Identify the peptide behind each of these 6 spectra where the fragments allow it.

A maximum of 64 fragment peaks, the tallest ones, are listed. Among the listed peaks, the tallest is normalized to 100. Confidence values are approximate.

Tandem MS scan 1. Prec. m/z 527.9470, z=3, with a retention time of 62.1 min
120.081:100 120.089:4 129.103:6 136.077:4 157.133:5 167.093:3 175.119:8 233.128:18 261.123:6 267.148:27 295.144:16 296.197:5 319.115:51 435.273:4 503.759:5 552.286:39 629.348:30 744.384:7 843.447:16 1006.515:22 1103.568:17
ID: FFALPYVDH[Carbamidomethyl]FLR, probability 75%
Observed mass: 1580.819 Da
Peak identities: Imm-F 120.081, Imm-Y 136.077, y(1) 175.119, int. PY-CO 233.128, int. PY 261.123, a(2) 267.148, b(2) 295.144, y(3) 435.273, y(7)(2+) 503.759, y(8)(2+) 552.286, y(4) 629.348, y(5) 744.384, y(6) 843.447, y(7) 1006.515, y(8) 1103.568

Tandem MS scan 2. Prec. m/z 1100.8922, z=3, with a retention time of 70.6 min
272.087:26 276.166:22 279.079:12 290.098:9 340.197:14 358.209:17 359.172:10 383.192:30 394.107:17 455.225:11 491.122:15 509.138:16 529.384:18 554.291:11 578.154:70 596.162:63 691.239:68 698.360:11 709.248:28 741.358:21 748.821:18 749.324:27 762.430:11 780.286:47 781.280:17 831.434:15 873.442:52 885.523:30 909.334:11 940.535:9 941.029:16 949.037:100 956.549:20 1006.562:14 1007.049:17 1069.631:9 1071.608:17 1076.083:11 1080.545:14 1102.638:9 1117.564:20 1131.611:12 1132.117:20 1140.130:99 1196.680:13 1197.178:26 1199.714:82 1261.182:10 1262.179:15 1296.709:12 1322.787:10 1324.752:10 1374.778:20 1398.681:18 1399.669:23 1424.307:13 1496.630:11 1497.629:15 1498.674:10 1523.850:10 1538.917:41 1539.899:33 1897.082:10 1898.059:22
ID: C[Pyro-carbamidomethyl]YSDSLAEIPAVDPNFPNKPPLTFDIIRK, probability 40%
Observed mass: 3299.655 Da
Peak identities: int. SDS-H2O 272.087, a(2) 279.079, int. SDS 290.098, int. PNK 340.197, int. PNF 359.172, int. PAVD 383.192, b(3) 394.107, b(4)-H2O 491.122, b(4) 509.138, y(4) 529.384, b(5)-H2O 578.154, b(5) 596.162, b(6)-H2O 691.239, int. PNFPNK 698.360, b(6) 709.248, b(7) 780.286, b(8) 909.334, y(16)-NH3(2+) 940.535, y(16)-NH3(2+) iso1 941.029, y(16)(2+) 949.037, y(17)(2+) 1006.562, y(20)-NH3(2+) 1131.611, y(20)-NH3(2+) iso1 1132.117, y(20)(2+) 1140.130, y(21)(2+) 1196.680, y(21)(2+) iso1 1197.178, y(10) 1199.714, y(22)(2+) 1261.182, y(23)(2+) 1296.709, y(13) 1538.917, y(16) 1897.082

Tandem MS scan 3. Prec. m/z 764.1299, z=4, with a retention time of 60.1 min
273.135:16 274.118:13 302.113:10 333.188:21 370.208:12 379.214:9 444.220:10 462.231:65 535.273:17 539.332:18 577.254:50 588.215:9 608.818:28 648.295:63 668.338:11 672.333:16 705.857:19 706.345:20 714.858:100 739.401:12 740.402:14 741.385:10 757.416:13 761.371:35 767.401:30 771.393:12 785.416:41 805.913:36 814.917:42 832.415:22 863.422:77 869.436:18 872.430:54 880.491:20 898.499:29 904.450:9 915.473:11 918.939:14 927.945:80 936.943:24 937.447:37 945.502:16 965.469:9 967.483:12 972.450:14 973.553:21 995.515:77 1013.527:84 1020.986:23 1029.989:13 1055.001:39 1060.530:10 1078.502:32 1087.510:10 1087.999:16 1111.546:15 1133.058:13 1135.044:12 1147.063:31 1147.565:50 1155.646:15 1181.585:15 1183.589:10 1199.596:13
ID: unknown
Observed mass: 3052.490 Da

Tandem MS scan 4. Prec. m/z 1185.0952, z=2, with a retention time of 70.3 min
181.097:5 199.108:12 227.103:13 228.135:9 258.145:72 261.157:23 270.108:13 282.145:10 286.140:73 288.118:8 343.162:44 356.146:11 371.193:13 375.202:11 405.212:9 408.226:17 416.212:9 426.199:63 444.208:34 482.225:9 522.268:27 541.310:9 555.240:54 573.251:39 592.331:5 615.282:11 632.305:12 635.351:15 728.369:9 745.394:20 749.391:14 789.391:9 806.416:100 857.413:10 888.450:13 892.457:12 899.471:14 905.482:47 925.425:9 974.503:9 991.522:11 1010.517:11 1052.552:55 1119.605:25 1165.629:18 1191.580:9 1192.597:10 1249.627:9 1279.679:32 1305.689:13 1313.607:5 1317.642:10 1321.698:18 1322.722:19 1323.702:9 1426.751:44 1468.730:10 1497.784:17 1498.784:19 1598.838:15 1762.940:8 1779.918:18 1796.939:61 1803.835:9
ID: [Carbamidomethyl]-VEGTEPTTAFNLFVGNLNFNK, probability 70%
Observed mass: 2368.176 Da
Peak identities: int. PT-H2O 181.097, int. PT 199.108, int. EP 227.103, int. NL 228.135, a(2) 258.145, y(2) 261.157, int. EGT-H2O 270.108, b(2) 286.140, int. EGT 288.118, b(3) 343.162, int. PTTA 371.193, int. FNL 375.202, y(3) 408.226, a(4) 416.212, b(4)-H2O 426.199, b(4) 444.208, y(4) 522.268, b(5)-H2O 555.240, b(5) 573.251, int. PTTAFN 632.305, y(5) 635.351, y(6) 749.391, y(7)-NH3 789.391, y(7) 806.416, y(8)-NH3 888.450, y(8) 905.482, b(9)-H2O 925.425, y(9) 1052.552, y(10) 1165.629, y(11) 1279.679, b(12) 1317.642, y(12) 1426.751, y(13) 1497.784, y(13) iso1 1498.784, y(14) 1598.838, y(16)-NH3 1779.918, y(16) 1796.939

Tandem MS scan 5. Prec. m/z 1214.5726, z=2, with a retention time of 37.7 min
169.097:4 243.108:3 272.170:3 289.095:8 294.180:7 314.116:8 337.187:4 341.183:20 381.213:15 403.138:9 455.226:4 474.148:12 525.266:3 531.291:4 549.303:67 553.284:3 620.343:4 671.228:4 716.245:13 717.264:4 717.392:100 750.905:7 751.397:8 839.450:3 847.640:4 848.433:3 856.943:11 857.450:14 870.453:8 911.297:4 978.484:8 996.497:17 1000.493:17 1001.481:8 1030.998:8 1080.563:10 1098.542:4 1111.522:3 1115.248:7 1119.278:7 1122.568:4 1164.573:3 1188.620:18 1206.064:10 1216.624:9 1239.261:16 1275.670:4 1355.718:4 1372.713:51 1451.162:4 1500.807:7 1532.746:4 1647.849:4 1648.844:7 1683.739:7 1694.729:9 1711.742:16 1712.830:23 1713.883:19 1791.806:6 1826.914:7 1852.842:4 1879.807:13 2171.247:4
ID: C[Pyro-carbamidomethyl]VAC[Carbamidomethyl]QNPDKPSPSTSVPAPASFK, probability 70%
Observed mass: 2427.131 Da
Peak identities: int. PA 169.097, int. QN 243.108, int. C[Carbamidomethyl]Q 289.095, y(2) 294.180, b(3) 314.116, int. PAPA 337.187, int. PDK 341.183, y(3) 381.213, int. C[Carbamidomethyl]QN 403.138, int. NPDK 455.226, b(4) 474.148, int. PDKPS 525.266, y(5)-H2O 531.291, y(5) 549.303, y(6) 620.343, b(6) 716.245, y(7) 717.392, y(15)(2+) 750.905, y(17)-NH3(2+) 848.433, y(17)(2+) 856.943, y(17)(2+) iso1 857.450, b(8)-NH3 911.297, y(12) 1188.620, precursor-NH3(2+) 1206.064, y(13) 1275.670, y(14) 1372.713, y(15) 1500.807, a(16) 1683.739, b(16)-NH3 1694.729, b(16) 1711.742, y(18) 1826.914, b(18) 1879.807

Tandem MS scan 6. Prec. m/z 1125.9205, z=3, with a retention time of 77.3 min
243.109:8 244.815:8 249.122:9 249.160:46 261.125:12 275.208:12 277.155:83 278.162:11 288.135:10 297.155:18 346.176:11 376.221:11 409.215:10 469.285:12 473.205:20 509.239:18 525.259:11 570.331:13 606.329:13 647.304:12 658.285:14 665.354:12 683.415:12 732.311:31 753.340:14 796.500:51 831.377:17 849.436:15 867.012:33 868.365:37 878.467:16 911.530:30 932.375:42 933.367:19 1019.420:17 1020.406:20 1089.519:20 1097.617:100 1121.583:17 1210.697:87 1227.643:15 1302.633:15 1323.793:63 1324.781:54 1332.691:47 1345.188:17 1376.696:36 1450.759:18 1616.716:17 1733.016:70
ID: YLVTFSPLM[Oxidation]DTQDDPQAIIIWDILTGHKK isolated at M+1, probability 95%
Chemical formula: C155H240N36O46S | Calculated monoisotopic mass: 3373.7268 Da | Explained intensity: 58% | Observed mass: 3374.740 Da (M+1 peak)
Peak identities: int. TF 249.122, a(2) 249.160, int. LM[Oxidation] 261.125, y(2) 275.208, b(2) 277.155, int. PQA 297.155, b(3) 376.221, y(4) 469.285, int. PLM[Oxidation]D 473.205, y(5) 570.331, b(5)-H2O 606.329, y(6) 683.415, y(7) 796.500, y(15)(2+) 867.012, y(8) 911.530, y(9) 1097.617, y(10) 1210.697, y(21)(2+) 1227.643, y(11) 1323.793, y(23)(2+) 1332.691, y(15) 1733.016

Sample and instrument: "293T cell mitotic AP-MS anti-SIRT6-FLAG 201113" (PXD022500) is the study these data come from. organism=Homo sapiens. Proteins were cut into peptides with trypsin. Peptides were fragmented with HCD and the spectra were recorded on Q Exactive HF.